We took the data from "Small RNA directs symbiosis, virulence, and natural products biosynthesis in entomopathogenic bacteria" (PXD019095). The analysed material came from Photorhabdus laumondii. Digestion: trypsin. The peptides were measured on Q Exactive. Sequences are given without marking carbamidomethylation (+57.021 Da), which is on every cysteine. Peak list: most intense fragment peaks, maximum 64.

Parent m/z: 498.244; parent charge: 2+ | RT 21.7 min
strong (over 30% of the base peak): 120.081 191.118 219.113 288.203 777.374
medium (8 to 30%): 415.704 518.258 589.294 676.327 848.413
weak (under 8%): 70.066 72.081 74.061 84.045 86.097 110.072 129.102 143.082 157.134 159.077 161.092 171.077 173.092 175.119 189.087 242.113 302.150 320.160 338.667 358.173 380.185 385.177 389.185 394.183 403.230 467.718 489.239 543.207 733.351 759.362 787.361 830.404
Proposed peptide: FATSADDLR
Assignment confidence: very strong, 99%
Monoisotopic mass: 994.4720 Da | Backbone bonds with an ion: 8 of 8 | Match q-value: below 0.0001 | Source protein: 4-hydroxyphenylacetate 3-monooxygenase, oxygenase component (hpaB, A0A6L9JNE8) | Residues: 86-94 | Species: Photorhabdus laumondii | Order taken from the database: none
What each peak is:
m/z 120.08: imm. F
m/z 777.37: y7
m/z 191.12: a2
m/z 288.20: y2
m/z 219.11: b2
m/z 676.33: y6
m/z 589.29: y5
m/z 848.41: y8
m/z 415.70: y8-H2O++
m/z 518.26: y4
m/z 403.23: y3
m/z 74.06: imm. T
m/z 175.12: y1
m/z 161.09: internal TS-CO
m/z 380.19: y7-H2O++
m/z 189.09: internal TS
m/z 171.08: internal TS-H2O
m/z 830.40: y8-H2O
m/z 320.16: b3
m/z 86.10: imm. L/I
m/z 759.36: y7-H2O
m/z 489.24: parent-H2O++
m/z 173.09: internal AT
m/z 302.15: b3-H2O
m/z 338.67: y6++
m/z 159.08: internal SA